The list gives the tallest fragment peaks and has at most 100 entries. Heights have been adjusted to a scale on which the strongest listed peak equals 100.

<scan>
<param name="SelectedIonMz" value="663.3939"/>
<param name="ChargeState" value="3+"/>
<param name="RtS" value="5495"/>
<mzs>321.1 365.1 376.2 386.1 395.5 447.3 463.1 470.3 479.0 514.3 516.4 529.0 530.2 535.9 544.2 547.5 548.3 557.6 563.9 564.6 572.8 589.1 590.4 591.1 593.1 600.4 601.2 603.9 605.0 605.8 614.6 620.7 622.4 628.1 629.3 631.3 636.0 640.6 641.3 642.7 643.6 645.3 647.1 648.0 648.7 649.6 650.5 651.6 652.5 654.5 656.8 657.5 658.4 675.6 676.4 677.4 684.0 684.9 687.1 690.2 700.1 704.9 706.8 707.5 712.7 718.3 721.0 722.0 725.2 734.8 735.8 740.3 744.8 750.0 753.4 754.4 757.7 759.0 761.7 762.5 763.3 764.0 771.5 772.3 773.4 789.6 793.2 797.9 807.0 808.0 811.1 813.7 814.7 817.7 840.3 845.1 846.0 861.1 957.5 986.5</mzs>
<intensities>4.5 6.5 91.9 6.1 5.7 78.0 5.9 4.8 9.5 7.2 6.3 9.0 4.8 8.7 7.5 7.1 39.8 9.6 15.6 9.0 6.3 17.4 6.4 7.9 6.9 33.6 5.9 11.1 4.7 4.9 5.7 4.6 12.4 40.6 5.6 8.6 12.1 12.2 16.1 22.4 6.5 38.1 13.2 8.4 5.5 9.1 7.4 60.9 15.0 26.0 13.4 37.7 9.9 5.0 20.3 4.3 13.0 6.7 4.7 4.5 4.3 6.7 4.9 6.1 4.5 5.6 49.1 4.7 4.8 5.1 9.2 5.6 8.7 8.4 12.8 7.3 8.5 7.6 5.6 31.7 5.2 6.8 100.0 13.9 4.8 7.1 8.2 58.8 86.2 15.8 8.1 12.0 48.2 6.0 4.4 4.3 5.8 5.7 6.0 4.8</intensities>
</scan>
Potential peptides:
1. EK[+229.1629]EELVLELQTAK[+229.1629], 99%
Modified residues: a TMT 6/10/11-plex tag on K2 and a TMT 6/10/11-plex tag on K13
Formula: C83[13C]8H156N18[15N]2O28
Calculated mass: 1987.1607 Da
Backbone bonds with an ion: 8 of 12
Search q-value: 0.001
Source protein: Chromosome-associated kinesin KIF4A (KIF4A, O95239)
Species: Homo sapiens
Precursor neutral mass: 1987.160 Da
Stretches of unproven order: E1-E4, L5-V6
Fragment assignments:
| m/z | ion |
|---|---|
| 376.2 | y(1) |
| 447.3 | y(2) |
| 535.9 | b(7)^2+ |
| 548.3 | y(3) |
| 600.4 | b(8)^2+ |
| 622.4 | y(9)^2+ |
| 656.8 | b(9)^2+ |
| 676.4 | y(4) |
| 677.4 | y(4) iso1 |
| 721.0 | b(10)^2+ |
| 762.5 | b(11)-H2O^2+ |
| 771.5 | b(11)^2+ |
| 789.6 | y(5) |
| 797.9 | b(12)-H2O^2+ |
| 807.0 | b(12)^2+ |
| 957.5 | b(6) |

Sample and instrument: Sample origin: Homo sapiens. Sample conditions: strain: SH-SY5Y; material: cell lysate; extract: streptavidin enrichment of probe-labelled proteins. Enzyme: trypsin. The instrument in this experiment was Orbitrap Fusion Lumos; ions were fragmented by CID. Fragment m/z values are accurate only to about 0.5.